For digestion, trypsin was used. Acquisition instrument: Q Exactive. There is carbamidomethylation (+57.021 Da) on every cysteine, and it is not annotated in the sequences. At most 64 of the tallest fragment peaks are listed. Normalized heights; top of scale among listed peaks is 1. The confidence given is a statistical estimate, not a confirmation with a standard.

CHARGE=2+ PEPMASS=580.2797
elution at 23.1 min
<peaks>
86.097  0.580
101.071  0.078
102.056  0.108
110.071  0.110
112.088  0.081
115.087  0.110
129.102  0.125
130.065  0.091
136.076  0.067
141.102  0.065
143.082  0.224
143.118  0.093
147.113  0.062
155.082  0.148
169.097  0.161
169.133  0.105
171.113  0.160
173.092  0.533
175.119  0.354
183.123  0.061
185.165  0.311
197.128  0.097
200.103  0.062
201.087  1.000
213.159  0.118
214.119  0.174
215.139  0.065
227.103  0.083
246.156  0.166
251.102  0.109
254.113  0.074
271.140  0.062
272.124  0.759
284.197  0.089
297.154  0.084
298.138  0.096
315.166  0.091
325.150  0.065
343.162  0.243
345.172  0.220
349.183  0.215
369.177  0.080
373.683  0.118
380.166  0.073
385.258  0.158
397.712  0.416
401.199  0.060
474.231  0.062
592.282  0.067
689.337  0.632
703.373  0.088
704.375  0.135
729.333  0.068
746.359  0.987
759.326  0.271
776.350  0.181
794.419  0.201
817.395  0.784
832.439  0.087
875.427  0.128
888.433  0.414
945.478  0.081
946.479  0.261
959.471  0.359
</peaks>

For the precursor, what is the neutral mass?
Take the m/z, subtract 1.00728, multiply what remains by 2, and you get 1158.545 Da.

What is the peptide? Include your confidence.
1) AEAAAGPGWSSR [confident, 99%]

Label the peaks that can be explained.
102.056 -> imm(E) | 112.088 -> imm(R-NH3) | 115.087 -> int AA-CO | 143.082 -> int AA | 155.082 -> int GP | 173.092 -> a2 | 175.119 -> y1 | 200.103 -> int AAG | 201.087 -> b2 | 214.119 -> int AAA | 254.113 -> b3-H2O | 271.140 -> int AAAG | 272.124 -> b3 | 297.154 -> int AAGP | 315.166 -> a4 | 325.150 -> b4-H2O | 343.162 -> b4 | 345.172 -> y6²⁺ | 349.183 -> y3 | 373.683 -> y7²⁺ | 592.282 -> y5 | 689.337 -> y6 | 729.333 -> y7-NH3 | 746.359 -> y7 | 817.395 -> y8 | 888.433 -> y9 | 959.471 -> y10

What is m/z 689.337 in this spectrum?
Identity of m/z 689.337: y6 - the last 6 residues (PGWSSR), charge 1+.

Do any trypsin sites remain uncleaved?
None were missed.

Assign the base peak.
Peak m/z 201.087 -> b2: the first 2 residues (AE), charge 1+.

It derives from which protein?
CRISPR-associated protein (FRAAL0453, Q0RTH0), residues 177 to 188.